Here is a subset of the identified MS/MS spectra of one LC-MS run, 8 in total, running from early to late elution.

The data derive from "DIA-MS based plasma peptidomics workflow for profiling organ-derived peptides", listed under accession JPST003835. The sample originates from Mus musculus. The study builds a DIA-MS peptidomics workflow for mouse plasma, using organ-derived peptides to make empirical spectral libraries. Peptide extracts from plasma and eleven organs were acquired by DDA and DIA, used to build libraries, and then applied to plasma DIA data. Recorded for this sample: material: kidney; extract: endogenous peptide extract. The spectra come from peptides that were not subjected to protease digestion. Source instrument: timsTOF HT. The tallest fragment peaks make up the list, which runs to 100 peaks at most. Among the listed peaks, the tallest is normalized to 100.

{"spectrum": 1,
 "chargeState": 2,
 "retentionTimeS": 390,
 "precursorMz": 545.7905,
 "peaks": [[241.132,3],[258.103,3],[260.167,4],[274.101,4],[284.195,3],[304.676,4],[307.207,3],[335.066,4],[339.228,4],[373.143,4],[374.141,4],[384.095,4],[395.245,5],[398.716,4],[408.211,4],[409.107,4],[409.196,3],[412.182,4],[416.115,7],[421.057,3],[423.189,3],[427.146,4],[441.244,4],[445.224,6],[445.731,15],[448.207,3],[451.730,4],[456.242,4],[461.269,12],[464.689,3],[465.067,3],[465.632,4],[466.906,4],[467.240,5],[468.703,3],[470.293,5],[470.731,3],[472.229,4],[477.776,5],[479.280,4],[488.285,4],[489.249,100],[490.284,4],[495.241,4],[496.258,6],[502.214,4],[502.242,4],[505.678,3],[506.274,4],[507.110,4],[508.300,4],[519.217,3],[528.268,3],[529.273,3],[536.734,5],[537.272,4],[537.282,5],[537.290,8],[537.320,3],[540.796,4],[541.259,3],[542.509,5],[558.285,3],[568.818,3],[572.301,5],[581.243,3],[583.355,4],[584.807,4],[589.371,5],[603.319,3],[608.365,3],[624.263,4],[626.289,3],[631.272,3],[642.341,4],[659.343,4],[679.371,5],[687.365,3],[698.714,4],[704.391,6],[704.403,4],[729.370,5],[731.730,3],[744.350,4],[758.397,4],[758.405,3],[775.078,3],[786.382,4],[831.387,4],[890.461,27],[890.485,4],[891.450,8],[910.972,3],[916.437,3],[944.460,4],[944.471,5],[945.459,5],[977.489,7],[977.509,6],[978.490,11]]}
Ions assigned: 489.249 is y9++; 890.461 is y8; 445.731 is y8++; 461.269 is y4; 977.489 is y9; 704.391 is y6; 537.282 is prec-NH3++; 944.471 is b9; 589.371 is y5; 831.387 is b8; 274.101 is int SGE; 502.214 is b5; 408.211 is y7-H2O++; 687.365 is y6-NH3
Potential peptides:
1. LSGEDKSNIK | 99%
Intensity explained: 37% | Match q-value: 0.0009

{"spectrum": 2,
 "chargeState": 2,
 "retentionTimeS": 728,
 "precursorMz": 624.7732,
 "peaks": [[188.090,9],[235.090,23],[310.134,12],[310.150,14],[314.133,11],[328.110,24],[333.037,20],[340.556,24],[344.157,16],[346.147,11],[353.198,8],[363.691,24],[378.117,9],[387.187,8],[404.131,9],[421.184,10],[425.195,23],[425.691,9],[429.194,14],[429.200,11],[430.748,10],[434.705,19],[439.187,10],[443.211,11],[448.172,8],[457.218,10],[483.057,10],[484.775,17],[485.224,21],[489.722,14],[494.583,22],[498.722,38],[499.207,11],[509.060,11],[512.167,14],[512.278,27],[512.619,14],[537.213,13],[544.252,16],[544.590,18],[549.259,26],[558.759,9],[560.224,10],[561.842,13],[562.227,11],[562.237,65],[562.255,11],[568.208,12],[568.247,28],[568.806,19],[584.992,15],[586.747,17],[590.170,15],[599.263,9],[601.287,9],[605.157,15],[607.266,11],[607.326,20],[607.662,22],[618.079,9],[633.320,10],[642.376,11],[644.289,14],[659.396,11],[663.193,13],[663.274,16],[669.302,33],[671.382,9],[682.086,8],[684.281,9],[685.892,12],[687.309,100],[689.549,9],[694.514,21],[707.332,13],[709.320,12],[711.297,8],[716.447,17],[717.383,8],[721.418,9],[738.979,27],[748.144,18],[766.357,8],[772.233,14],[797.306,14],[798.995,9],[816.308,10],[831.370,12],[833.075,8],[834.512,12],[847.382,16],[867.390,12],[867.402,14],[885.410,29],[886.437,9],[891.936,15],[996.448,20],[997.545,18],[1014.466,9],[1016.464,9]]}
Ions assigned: 687.309 is b6; 562.237 is y5; 498.722 is b9-H2O++; 669.302 is b6-H2O; 885.410 is b8; 568.247 is b5-H2O; 549.259 is b10-H2O++; 235.090 is y2; 996.448 is b9-H2O; 663.274 is y6; 344.157 is b6++; 867.402 is b8-H2O; 310.150 is b3; 429.200 is int TPTE; 443.211 is b8++; 421.184 is b4-H2O; 439.187 is b4; 1014.466 is b9; 766.357 is b7-H2O
Potential peptides:
1. AHTEFTPTETD | 99%
Intensity explained: 31% | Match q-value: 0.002 | Organism: Mus musculus

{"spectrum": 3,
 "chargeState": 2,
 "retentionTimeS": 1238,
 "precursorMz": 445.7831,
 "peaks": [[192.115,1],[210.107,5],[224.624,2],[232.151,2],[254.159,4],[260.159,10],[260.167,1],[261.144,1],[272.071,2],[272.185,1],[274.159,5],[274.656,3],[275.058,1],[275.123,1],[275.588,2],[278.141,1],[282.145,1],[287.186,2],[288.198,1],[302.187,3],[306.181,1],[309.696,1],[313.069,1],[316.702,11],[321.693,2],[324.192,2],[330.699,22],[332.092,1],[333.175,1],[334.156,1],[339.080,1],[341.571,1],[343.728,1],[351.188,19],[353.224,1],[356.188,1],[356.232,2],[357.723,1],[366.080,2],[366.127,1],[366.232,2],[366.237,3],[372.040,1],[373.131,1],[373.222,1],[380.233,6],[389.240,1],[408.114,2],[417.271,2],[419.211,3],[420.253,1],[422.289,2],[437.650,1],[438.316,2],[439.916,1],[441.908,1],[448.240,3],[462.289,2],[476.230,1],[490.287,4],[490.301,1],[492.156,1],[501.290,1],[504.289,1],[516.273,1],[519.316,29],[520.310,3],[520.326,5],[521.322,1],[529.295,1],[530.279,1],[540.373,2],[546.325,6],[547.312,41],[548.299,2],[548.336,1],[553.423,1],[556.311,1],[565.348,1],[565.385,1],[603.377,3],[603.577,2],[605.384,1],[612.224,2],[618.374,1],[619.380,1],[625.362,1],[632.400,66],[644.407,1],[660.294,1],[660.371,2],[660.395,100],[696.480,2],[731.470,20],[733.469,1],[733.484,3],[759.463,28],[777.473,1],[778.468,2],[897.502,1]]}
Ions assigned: 660.395 is b6; 632.400 is a6; 547.312 is b5; 519.316 is a5; 759.463 is b7; 330.699 is b6++; 731.470 is a7; 351.188 is b3; 380.233 is b7++; 274.159 is b5++; 254.159 is int RP; 490.287 is int HRPV; 448.240 is b4; 540.373 is y5; 224.624 is b4++; 321.693 is b6-H2O++; 417.271 is y7++; 696.480 is y6; 530.279 is b5-NH3; 334.156 is b3-NH3; 333.175 is b3-H2O; 529.295 is b5-H2O
Potential peptides:
1. GHRPVLVL | 99%
Intensity explained: 71% | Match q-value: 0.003

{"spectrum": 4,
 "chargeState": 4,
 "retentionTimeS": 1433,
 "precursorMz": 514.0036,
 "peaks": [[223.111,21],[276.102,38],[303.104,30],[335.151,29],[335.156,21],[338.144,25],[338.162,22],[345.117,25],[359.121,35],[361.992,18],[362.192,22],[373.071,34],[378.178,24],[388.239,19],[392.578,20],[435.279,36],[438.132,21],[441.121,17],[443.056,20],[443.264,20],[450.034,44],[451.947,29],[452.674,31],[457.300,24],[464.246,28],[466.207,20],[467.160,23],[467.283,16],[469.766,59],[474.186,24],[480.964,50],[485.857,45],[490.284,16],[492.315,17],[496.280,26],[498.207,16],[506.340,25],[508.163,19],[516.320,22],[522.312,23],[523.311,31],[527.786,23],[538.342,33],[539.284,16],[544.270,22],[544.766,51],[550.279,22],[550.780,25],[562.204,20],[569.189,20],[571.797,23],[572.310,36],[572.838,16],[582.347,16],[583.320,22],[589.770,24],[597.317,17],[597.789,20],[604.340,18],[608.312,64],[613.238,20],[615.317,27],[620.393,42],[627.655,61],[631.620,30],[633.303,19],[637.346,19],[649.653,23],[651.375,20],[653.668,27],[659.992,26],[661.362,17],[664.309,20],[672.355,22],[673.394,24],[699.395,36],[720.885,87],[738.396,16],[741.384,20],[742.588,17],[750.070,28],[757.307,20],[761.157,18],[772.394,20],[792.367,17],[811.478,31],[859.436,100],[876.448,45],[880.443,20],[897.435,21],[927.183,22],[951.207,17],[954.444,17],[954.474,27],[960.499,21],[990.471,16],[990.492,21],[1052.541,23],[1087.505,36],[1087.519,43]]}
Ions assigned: 859.436 is y7; 720.885 is y12++; 608.312 is y10++; 1087.519 is y9; 345.117 is b4-H2O; 522.312 is y4; 672.355 is y11++; 544.270 is y9++; 613.238 is b6; 597.789 is b11++; 772.394 is y6; 990.471 is y8
Potential peptides:
1. SSMGSYPKKPMSSYLRFS | 90%
Intensity explained: 17% | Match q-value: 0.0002 | Organism: Mus musculus

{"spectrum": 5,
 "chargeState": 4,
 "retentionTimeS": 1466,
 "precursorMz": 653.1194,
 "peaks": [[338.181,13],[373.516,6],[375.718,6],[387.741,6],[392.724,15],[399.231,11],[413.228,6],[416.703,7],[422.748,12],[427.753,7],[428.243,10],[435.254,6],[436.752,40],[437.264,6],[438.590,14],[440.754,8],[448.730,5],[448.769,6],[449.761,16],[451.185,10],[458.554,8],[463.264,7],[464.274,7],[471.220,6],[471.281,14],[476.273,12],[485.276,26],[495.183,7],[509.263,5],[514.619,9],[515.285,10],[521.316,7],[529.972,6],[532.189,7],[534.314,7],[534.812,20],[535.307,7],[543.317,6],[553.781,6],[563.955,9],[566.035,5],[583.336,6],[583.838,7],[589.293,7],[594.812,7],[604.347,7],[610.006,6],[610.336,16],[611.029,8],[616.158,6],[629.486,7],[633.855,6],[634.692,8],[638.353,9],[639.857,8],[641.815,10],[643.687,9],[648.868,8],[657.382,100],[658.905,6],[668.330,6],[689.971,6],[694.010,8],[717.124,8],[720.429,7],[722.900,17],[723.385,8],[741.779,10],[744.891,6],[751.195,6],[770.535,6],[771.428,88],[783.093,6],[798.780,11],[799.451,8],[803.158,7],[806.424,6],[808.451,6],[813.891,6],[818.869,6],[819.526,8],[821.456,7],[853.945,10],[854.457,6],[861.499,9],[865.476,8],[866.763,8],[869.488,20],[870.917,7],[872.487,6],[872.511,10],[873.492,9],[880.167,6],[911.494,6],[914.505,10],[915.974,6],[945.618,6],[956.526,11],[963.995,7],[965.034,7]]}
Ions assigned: 657.382 is y12++; 771.428 is y14++; 436.752 is b8++; 485.276 is b9++; 534.812 is b10++; 869.488 is y16++; 722.900 is y13++; 392.724 is b7-NH3++; 438.590 is y12+++; 476.273 is b9-H2O++; 798.780 is y22+++; 428.243 is b8-NH3++; 514.619 is y14+++; 639.857 is b12-H2O++; 648.868 is b12++; 427.753 is b8-H2O++; 583.838 is b11++ 13C; 872.487 is b8; 583.336 is b11++
Potential peptides:
1. SKSRLQTAPVPMPDLKNVRSKIGS | 90%
Intensity explained: 41% | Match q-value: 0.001 | Organism: Mus musculus

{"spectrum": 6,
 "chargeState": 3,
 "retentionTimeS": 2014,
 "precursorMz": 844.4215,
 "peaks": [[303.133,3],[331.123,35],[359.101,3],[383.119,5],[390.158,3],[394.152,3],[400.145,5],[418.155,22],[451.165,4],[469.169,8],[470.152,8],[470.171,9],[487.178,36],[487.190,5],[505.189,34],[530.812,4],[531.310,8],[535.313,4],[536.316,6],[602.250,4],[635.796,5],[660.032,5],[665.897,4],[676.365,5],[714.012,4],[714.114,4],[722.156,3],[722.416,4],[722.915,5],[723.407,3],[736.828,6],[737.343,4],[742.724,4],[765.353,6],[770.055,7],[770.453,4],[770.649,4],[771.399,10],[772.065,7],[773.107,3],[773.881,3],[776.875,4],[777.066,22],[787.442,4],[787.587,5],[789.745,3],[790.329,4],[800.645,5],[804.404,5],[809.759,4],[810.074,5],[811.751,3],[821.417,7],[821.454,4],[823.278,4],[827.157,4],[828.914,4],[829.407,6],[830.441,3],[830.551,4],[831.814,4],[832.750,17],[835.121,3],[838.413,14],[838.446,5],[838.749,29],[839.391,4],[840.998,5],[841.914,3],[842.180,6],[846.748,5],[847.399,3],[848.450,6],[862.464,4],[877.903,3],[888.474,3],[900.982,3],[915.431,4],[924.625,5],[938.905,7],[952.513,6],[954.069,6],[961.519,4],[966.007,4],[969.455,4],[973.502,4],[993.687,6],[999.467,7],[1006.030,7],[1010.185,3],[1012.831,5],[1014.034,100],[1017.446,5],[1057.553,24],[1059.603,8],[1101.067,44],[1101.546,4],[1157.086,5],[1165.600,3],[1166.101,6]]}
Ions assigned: 1014.034 is y18++; 1101.067 is y20++; 487.178 is b5-H2O; 331.123 is b3; 505.189 is b5; 838.749 is prec-NH3+++; 1057.553 is y19++; 418.155 is b4; 777.066 is y21+++; 838.413 is prec-H2O+++; 1059.603 is y10; 736.828 is b13++; 722.915 is y13++ 13C; 400.145 is b4-H2O; 1157.086 is b21++; 722.416 is y13++; 535.313 is y5; 602.250 is b6; 900.982 is y16++; 303.133 is a3
Potential peptides:
1. SDQSSPEIDEDRIPNSLLKSTLS | 90%
Intensity explained: 51% | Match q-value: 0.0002 | Organism: Mus musculus

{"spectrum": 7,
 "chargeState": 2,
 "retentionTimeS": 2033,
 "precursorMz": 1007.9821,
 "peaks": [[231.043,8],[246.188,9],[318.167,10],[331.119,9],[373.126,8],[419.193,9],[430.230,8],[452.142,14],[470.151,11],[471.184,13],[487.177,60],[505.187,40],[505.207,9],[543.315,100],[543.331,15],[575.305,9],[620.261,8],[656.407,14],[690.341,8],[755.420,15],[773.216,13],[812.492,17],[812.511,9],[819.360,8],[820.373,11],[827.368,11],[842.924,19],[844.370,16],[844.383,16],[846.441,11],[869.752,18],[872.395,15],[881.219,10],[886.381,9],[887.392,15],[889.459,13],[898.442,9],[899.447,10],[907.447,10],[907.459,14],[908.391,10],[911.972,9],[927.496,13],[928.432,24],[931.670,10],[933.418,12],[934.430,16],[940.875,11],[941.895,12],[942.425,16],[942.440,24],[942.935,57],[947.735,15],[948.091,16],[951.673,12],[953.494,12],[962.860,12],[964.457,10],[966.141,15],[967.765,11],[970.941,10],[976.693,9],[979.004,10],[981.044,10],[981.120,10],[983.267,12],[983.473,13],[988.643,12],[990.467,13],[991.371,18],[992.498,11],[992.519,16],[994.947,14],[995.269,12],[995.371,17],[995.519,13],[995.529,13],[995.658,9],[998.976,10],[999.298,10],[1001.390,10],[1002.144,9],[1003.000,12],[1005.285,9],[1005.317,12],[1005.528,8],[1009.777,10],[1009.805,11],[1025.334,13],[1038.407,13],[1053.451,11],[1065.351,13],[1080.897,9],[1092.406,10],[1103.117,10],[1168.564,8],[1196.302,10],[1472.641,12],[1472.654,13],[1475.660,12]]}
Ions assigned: 543.315 is y5; 487.177 is b5-H2O; 505.187 is b5; 942.440 is b17++; 842.924 is y15++; 812.492 is y7; 844.370 is b8; 656.407 is y6; 1472.654 is b13; 933.418 is b17-H2O++; 964.457 is y17++; 998.976 is prec-H2O++; 331.119 is b3; 898.442 is y16-NH3++
Potential peptides:
1. SDQSSPEIDEDRIPNSLL | 90%
Intensity explained: 25% | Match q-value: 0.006 | Organism: Mus musculus

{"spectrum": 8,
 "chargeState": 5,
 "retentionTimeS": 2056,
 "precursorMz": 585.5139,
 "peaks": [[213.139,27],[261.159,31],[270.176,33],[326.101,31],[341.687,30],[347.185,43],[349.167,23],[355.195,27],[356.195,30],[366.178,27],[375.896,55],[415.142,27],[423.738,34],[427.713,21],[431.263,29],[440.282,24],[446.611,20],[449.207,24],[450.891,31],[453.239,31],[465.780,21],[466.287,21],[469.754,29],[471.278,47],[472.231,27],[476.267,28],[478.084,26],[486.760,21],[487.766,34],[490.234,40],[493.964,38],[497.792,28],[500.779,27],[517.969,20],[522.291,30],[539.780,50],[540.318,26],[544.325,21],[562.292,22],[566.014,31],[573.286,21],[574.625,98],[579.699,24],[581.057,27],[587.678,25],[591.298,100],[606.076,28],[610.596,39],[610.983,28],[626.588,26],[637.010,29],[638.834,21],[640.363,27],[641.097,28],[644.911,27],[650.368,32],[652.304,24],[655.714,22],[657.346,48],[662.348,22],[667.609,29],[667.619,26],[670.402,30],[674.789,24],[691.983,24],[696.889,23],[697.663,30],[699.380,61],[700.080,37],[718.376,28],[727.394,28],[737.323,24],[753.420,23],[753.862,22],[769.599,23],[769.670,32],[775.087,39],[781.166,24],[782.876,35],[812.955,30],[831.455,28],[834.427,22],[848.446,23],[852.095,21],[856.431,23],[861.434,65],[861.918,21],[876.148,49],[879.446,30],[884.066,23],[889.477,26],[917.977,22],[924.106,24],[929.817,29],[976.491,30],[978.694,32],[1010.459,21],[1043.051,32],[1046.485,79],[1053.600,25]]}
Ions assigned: 591.298 is y10++; 574.625 is y14+++; 861.434 is y14++; 1043.051 is y17++; 650.368 is b11++; 356.195 is b3-NH3; 976.491 is b8; 727.394 is y6; 856.431 is y7; 917.977 is y15++
Potential peptides:
1. MKIDIHTHILPKEWPDLEKRFGYG | 90%
Intensity explained: 15% | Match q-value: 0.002 | Organism: Mus musculus